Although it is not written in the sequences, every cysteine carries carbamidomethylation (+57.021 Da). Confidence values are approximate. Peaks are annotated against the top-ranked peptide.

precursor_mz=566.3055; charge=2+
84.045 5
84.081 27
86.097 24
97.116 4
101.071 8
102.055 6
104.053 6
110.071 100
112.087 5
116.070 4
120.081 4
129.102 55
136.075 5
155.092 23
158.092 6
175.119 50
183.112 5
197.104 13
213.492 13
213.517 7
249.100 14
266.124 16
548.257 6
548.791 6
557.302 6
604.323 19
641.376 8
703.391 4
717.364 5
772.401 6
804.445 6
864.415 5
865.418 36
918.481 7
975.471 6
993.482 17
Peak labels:
- 175.119: y1
- 86.097: imm(L/I)
- 604.323: y5
- 197.104: b2-17
- 641.376: b6
- 101.071: imm(Q)
- 918.481: y8
- 158.092: y1-17
- 557.302: precursor-18(2+)
- 804.445: y7
- 104.053: imm(M)
- 84.045: imm(Q-17)
- 112.087: imm(R-17)
- 703.391: y6
Sequence: GRNTVLMQGR (prob. 0.99)
Modifications: none; Chemical formula: C45H82N18O14S; Monoisotopic mass: 1130.5979 Da; Backbone bonds with an ion: 6 of 9; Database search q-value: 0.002; Source protein: Large ribosomal subunit protein uL15/eL18 domain-containing protein (DPMN_035853, A0A9D4MBF6); Species: Dreissena polymorpha; Precursor neutral mass: 1130.596 Da; Order not shown by the fragments: G1-R2, M7-G9

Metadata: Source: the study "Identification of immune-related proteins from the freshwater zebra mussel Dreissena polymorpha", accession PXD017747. In terms of species, the sample is from Dreissena polymorpha. The study looks for immune proteins of the zebra mussel Dreissena polymorpha by exposing pooled hemolymph ex vivo for 4 h to the protozoan Cryptosporidium parvum or to RNA poly I:C (a virus mimic), against unexposed controls. Hemocytes and plasma were analysed separately by label-free shotgun proteomics, with five replicates per condition and compartment. The proteins were cleaved with trypsin. The data come from Q Exactive HF.